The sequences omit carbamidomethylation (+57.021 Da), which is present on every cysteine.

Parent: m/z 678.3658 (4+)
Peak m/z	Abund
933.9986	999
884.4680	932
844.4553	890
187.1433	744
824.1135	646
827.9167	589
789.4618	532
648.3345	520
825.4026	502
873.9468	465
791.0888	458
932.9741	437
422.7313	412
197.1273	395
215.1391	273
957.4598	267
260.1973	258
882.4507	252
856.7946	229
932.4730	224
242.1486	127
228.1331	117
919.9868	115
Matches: {"AAVERDLSDLADLRELVPVWSDLK": "very likely, 90%"}
Calculated mass: 2709.4337 Da
Backbone bonds with an ion: 8 of 23
Taxon: Pseudomonas putida
Measured neutral mass: 2709.434 Da
Residues the ladder does not order: E4-D9, L10-E15, P18-V19, W20-D22, L23-K24
Ions assigned:
933.9986  b17++
884.4680  b16++
844.4553  y7
827.9167  b15++
648.3345  y5
825.4026  b8-NH3
422.7313  y7++
197.1273  int(VP)
957.4598  b9
260.1973  y2
856.7946  y22+++
242.1486  b3

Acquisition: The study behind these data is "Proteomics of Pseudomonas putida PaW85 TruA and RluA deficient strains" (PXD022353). Organism(s): Pseudomonas putida KT2440. Experimental condition: strain: PaW85 (KT2440 isogenic); material: whole cells; genotype: truA deletion; medium: M9 glucose + casamino acids; time: mid-log phase. The proteins underwent trypsin digestion. Source instrument: LTQ Orbitrap XL.